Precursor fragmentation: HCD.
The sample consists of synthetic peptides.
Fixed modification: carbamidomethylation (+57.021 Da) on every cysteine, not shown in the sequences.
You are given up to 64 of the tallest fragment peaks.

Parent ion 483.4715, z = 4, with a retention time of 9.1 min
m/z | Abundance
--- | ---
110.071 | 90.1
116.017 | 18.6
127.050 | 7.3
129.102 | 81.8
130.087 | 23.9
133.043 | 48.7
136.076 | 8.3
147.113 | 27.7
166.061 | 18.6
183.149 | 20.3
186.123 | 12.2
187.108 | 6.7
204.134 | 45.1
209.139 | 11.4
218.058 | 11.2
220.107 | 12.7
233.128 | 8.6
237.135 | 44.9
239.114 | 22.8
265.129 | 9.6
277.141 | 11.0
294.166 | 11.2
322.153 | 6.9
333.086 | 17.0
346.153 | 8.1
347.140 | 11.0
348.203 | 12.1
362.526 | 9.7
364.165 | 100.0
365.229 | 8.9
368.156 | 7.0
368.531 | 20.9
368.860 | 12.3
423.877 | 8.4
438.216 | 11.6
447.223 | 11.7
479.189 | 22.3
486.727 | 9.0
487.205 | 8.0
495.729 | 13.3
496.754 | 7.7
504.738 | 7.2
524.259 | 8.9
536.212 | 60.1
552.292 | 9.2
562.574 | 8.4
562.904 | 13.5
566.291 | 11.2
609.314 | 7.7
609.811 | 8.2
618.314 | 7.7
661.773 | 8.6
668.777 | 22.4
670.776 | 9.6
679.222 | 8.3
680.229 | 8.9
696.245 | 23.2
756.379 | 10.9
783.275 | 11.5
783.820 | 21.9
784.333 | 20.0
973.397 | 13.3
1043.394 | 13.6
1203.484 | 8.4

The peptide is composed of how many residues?
Number of residues: 16.

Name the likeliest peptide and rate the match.
KVHTEHRPYSCGDCGK - 99%

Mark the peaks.
imm(H) = 110.071 | y1-H2O = 129.102 | y1-NH3 = 130.087 | imm(C(cam)) = 133.043 | imm(Y) = 136.076 | y1 = 147.113 | y2-H2O = 186.123 | y2-NH3 = 187.108 | y2 = 204.134 | internal VH-CO = 209.139 | internal CG = 218.058 | internal VH = 237.135 | internal HT = 239.114 | internal HR = 294.166 | internal CGD = 333.086 | y3-H2O = 346.153 | y3-NH3 = 347.140 | b3-NH3 = 348.203 | y3 = 364.165 | b3 = 365.229 | internal HTE = 368.156 | y4 = 479.189 | internal TEHR = 524.259 | y5 = 536.212 | b9-NH3++ = 566.291 | b10-H2O++ = 609.314 | b10-NH3++ = 609.811 | b10++ = 618.314 | y11++ = 668.777 | y6-NH3 = 679.222 | internal PYSCGD = 680.229 | y6 = 696.245 | y7 = 783.275 | y13++ = 783.820 | y9 = 1043.394

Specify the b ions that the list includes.
b3 and b10.

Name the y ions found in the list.
y1, y2, y3, y4, y5, y6, y7, y9, y11 and y13.